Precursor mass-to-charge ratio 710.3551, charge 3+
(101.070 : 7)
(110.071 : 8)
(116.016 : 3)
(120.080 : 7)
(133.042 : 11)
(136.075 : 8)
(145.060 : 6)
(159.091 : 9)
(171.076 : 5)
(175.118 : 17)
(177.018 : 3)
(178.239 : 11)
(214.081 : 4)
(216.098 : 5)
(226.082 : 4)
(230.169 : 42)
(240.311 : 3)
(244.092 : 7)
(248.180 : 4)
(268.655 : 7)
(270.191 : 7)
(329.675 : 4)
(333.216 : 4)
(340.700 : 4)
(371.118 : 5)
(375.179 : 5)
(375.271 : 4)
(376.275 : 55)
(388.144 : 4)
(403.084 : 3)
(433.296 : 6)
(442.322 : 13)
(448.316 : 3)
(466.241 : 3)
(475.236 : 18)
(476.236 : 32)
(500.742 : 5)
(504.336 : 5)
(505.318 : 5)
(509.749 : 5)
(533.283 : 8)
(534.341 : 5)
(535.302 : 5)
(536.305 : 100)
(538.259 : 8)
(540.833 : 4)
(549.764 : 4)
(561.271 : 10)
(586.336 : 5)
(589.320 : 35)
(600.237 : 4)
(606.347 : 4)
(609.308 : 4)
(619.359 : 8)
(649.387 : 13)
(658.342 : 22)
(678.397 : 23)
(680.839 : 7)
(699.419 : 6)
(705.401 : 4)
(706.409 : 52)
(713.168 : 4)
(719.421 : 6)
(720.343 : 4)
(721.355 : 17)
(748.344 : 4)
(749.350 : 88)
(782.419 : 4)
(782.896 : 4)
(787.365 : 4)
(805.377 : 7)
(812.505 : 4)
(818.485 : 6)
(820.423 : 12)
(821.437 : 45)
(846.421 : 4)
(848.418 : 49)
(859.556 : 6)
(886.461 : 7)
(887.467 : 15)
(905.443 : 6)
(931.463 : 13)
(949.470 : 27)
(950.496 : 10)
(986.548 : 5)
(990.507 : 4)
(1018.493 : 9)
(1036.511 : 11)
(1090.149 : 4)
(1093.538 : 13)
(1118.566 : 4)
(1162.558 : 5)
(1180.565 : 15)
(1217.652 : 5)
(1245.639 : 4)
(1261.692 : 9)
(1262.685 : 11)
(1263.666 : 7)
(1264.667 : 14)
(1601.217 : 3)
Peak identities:
- immonium Q, 101.070
- immonium C(cam), 133.042
- internal SG, 145.060
- internal SQ, 216.098
- tag ion, 230.169
- internal QD, 244.092
- y2++, 268.655
- a1, 333.216
- y1, 376.275
- internal GSQD, 388.144
- y6-H2O++, 466.241
- b2, 476.236
- y2, 536.305
- b3, 589.320
- y3, 649.387
- y4, 706.409
- a4, 721.355
- b4, 749.350
- a5, 820.423
- y5, 821.437
- b5, 848.418
- b6-H2O, 931.463
- b6, 949.470
- b7-H2O, 1018.493
Putative peptide: (tmt)-MDLC(cam)VTSGSQDGLC(cam)K(tmt) (confident, 99%)
Mods: a TMT 6/10/11-plex tag on the N-terminus, carbamidomethylation on C4, carbamidomethylation on C14 and a TMT 6/10/11-plex tag on K15 | Calculated monoisotopic mass: 2128.0368 Da | Mass error: +3.1 ppm | Matched intensity: 55% | Cleavages seen: 10 of 14 | Observed mass: 2128.043 Da

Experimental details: Sample: Felis catus. Recorded for this sample: material: kidney cortex. Enzyme used for proteolysis: trypsin. Measurements were performed with Orbitrap Fusion Lumos as the instrument.